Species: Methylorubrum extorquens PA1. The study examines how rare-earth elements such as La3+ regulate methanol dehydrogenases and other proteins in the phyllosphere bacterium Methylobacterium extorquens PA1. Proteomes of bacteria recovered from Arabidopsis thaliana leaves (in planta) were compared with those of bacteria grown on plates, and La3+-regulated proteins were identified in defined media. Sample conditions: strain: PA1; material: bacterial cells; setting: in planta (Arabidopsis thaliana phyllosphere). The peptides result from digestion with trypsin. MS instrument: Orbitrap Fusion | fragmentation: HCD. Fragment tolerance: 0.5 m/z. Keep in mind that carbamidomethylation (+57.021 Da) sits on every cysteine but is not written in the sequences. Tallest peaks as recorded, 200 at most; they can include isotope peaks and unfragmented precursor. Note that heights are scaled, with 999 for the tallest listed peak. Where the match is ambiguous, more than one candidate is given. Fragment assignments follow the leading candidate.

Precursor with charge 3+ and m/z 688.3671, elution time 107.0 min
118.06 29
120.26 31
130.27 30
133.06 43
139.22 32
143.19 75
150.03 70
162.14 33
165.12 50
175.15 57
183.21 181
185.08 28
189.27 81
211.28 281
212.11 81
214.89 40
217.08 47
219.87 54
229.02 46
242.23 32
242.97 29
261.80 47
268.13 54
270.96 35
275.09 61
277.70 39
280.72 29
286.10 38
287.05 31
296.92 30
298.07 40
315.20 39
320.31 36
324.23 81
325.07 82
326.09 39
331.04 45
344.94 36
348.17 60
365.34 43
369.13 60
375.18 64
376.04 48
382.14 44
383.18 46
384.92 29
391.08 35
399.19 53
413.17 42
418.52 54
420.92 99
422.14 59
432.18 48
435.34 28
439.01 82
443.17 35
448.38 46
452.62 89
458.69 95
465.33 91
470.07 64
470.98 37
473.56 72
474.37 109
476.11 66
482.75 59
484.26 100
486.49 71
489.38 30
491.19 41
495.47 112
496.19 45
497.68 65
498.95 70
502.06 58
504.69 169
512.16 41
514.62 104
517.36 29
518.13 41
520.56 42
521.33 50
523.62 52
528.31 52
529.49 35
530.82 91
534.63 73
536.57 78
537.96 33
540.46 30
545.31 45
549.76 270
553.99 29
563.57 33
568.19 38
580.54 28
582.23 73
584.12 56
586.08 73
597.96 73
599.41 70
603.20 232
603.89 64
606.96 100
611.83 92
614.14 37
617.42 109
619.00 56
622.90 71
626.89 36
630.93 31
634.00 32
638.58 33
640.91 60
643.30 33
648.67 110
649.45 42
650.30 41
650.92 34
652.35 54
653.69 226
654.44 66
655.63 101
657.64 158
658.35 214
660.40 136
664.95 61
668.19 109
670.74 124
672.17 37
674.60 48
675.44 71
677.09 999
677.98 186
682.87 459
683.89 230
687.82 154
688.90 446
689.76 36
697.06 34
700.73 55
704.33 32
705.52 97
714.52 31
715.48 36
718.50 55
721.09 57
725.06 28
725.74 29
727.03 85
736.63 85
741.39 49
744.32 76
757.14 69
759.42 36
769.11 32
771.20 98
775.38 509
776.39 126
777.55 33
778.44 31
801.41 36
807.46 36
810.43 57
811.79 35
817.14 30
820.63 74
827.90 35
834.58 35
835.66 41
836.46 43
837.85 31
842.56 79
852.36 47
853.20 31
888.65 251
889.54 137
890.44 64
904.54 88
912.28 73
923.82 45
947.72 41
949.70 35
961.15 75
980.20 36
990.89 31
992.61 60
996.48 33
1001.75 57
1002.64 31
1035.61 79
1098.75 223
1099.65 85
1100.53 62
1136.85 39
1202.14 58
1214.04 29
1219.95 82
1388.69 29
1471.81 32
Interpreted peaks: 175.15 = y1 +R; 474.37 = y4 +VSL; 603.20 = y5 +E; 718.50 = y6 +D; 775.38 = y7 +G; 1098.75 = y10 +PLL; 549.76 = y10^2; 217.08 = b2 +SE; 211.28 = b4^2 +FG; 705.52 = b7 +VNA; 852.36 = b8 +F; 617.42 = b6-NH3; 189.27 = a2; 888.65 = y8 or b17^2; 776.39 = y7 M+1; 853.20 = b8 M+1; 1099.65 = y10 M+1
Matches:
* SEFGVNAFLPLLGDEVSLR: 99%
Elemental formula: C94H147N23O29; Mass error: +2.9 ppm; Intensity explained: 17%; Observed mass: 2062.079 Da; Residues the ladder does not order: S1-E2, F3-G4, V5-A7, P10-L12, V16-L18